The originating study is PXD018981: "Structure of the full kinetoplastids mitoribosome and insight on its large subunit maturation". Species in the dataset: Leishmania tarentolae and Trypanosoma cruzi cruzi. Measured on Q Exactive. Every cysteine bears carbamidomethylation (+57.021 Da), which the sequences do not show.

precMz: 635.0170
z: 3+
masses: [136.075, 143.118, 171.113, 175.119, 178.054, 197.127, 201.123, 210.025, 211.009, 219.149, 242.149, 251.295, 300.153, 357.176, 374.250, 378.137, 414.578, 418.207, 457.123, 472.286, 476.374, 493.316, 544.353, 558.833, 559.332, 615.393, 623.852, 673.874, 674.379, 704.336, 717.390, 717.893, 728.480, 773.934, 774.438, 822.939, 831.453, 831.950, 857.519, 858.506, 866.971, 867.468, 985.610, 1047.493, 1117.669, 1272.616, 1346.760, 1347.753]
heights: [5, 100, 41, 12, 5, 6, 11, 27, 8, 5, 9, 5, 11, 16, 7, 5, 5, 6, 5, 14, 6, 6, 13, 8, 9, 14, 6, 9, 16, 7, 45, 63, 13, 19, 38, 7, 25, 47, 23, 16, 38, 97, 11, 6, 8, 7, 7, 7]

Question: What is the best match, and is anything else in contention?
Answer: GLADISTEMKELAK[+42.0106]KAR (probable, 85%); alternatively GLADISTEMKELAKK[+42.0106]AR (outside chance, 15%)
These differ only in where the modification sits.

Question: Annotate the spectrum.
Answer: {"143.118": "a2", "171.113": "b2", "175.119": "y1", "201.123": "internal IS", "242.149": "b3", "300.153": "internal LAD", "357.176": "b4", "374.250": "y3", "493.316": "y8²⁺", "544.353": "y4", "558.833": "y9²⁺", "559.332": "y9²⁺+i", "615.393": "y5", "673.874": "y11²⁺", "717.390": "y12²⁺", "717.893": "y12²⁺+i", "728.480": "y6", "773.934": "y13²⁺", "822.939": "y14-NH3²⁺", "831.453": "y14²⁺", "831.950": "y14²⁺+i", "857.519": "y7", "866.971": "y15²⁺", "985.610": "y8", "1346.760": "y11", "1347.753": "y11+i"}

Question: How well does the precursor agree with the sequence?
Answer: Taking 635.0154 as the calculated m/z, the error equals +2.5 ppm.